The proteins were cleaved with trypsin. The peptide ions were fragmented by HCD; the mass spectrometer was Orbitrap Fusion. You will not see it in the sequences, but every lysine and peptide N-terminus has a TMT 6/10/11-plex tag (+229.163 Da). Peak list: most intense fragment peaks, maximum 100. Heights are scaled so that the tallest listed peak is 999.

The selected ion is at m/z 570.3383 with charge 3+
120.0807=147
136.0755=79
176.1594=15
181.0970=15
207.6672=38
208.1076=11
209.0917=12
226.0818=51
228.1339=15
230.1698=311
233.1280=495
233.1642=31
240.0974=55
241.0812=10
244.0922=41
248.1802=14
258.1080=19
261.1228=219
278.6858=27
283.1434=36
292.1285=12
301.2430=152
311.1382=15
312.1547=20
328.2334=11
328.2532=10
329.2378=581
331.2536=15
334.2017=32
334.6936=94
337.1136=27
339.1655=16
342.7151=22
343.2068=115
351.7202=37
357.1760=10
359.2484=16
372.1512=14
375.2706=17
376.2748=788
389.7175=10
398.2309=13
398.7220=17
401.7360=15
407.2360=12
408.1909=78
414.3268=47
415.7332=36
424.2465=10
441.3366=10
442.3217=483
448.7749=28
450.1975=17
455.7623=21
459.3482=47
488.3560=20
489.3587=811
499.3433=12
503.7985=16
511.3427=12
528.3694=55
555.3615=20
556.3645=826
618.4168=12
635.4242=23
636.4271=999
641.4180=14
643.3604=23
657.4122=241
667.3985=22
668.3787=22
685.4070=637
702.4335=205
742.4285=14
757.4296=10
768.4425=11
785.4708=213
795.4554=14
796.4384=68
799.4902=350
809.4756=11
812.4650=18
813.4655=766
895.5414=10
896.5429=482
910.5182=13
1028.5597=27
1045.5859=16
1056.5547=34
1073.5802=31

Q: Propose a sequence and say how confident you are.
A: VINEQPYFLK
Estimated confidence: confident

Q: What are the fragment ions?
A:
120.0807 immonium F
136.0755 immonium Y
226.0818 internal-NE-H2O
228.1339 internal-IN
230.1698 intact tag
233.1280 internal-PY-CO
240.0974 internal-EQ-H2O
244.0922 internal-NE
258.1080 internal-EQ
261.1228 internal-PY
283.1434 internal-YF-CO
301.2430 a1
311.1382 internal-YF
329.2378 b1
339.1655 internal-INE-H2O
357.1760 internal-INE
359.2484 y1-NH3
372.1512 internal-NEQ
376.2748 y1
408.1909 internal-PYF
414.3268 a2
442.3217 b2
448.7749 y5²⁺
489.3587 y2
528.3694 a3
556.3645 b3
618.4168 y3-H2O
636.4271 y3
657.4122 a4
667.3985 b4-H2O
668.3787 b4-NH3
685.4070 b4
785.4708 a5
795.4554 b5-H2O
796.4384 b5-NH3
799.4902 y4
813.4655 b5
896.5429 y5
910.5182 b6
1045.5859 a7
1056.5547 b7-NH3
1073.5802 b7

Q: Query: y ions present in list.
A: y1, y2, y3, y4 and y5.